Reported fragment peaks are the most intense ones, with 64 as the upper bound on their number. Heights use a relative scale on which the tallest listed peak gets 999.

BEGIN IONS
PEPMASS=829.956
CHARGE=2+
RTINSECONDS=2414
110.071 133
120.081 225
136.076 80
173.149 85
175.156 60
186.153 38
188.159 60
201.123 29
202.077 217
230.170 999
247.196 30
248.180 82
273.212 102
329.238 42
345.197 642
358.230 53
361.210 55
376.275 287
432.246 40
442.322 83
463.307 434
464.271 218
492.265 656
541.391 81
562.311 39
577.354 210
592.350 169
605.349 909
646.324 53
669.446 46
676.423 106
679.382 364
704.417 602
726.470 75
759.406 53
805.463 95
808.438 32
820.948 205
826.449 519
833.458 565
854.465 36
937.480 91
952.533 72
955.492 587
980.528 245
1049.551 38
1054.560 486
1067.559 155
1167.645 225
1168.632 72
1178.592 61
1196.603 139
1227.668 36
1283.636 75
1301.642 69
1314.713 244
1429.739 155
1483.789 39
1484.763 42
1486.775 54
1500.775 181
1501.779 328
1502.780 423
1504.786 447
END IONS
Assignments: [(230.170, "cleaved tag"), (605.349, "b3"), (492.265, "b2"), (345.197, "b1"), (704.417, "b4"), (955.492, "y6"), (833.458, "b5"), (826.449, "y5"), (1054.560, "y7"), (463.307, "y2"), (679.382, "y4"), (376.275, "y1"), (980.528, "b6"), (1314.713, "y9"), (1167.645, "y8"), (120.081, "imm. F"), (464.271, "a2"), (577.354, "a3"), (820.948, "prec-H2O^2"), (592.350, "y3"), (1067.559, "b7"), (1196.603, "b8"), (676.423, "a4"), (805.463, "a5"), (937.480, "y6-H2O"), (1283.636, "b9"), (952.533, "a6"), (1178.592, "b8-H2O"), (1049.551, "b7-H2O"), (808.438, "y5-H2O")]
Top candidate: [TMT6plex]-DFLVEFSESK[TMT6plex], probability 99%
Modified residues: a TMT 6/10/11-plex tag on the N-terminus and a TMT 6/10/11-plex tag on K10; Monoisotopic mass: 1657.8969 Da; Intensity explained: 74%; Backbone bonds with an ion: 9 of 9; From protein: Uncharacterized protein (EU348_03280, A0A411DIZ5); Protein positions: 96-105

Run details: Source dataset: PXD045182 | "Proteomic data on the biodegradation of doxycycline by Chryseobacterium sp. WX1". Organism(s): Chryseobacterium sp. P567. Conditions of this sample: strain: WX1; material: cells; time: 24 h; medium: doxycycline degradation medium. The proteins had been digested by trypsin. Fragment spectra were generated by HCD and measured on Orbitrap Exploris 480.